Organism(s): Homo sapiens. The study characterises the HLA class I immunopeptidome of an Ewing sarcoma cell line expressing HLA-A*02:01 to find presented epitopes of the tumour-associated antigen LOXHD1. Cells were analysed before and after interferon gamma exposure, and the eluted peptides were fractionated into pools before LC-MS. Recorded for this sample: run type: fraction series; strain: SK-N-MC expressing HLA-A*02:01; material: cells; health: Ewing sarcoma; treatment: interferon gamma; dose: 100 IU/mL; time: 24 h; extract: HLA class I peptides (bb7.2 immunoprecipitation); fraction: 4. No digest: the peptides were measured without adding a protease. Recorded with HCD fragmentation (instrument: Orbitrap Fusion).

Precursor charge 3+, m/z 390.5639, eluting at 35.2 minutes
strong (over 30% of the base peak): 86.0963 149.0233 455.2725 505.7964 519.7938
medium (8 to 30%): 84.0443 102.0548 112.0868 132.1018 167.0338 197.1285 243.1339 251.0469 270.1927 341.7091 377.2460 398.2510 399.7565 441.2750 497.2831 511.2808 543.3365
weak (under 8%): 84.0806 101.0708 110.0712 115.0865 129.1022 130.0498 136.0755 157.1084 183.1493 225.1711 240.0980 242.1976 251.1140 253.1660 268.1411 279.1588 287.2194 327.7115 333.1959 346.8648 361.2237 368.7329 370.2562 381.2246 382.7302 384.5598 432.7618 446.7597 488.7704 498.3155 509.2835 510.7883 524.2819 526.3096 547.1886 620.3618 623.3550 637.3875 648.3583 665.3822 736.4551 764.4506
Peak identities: y1 +L = 132.1018, b2 +RL = 270.1927, b3 +Q = 398.2510, b4 +Q = 526.3096, b5^2 +R = 341.7091, b7^2 +VQ = 455.2725, b8^2 +E = 519.7938, y2-18 = 243.1339, b2-17 = 253.1660, b3-17 = 381.2246, b4-17 = 509.2835, b5-17 = 665.3822, b5-17^2 = 333.1959, b6-17 = 764.4506, b6-17^2 = 382.7302, b7-17^2 = 446.7597, b8-18^2 = 510.7883, b8-17^2 = 511.2808, a2 = 242.1976, a3 = 370.2562, a4 = 498.3155, prec-18^3 = 384.5598, Imm-E-18 = 84.0443, Imm-L/I = 86.0963, Imm-Q = 101.0708, Imm-E = 102.0548, Imm-R-17 = 112.0868
Peptide: RLQQRVQEL, secure
Elemental formula: C49H88N18O15 | Calculated mass: 1168.6677 Da | Bond coverage: 6 of 8 | Species: Homo sapiens | Neutral mass: 1168.670 Da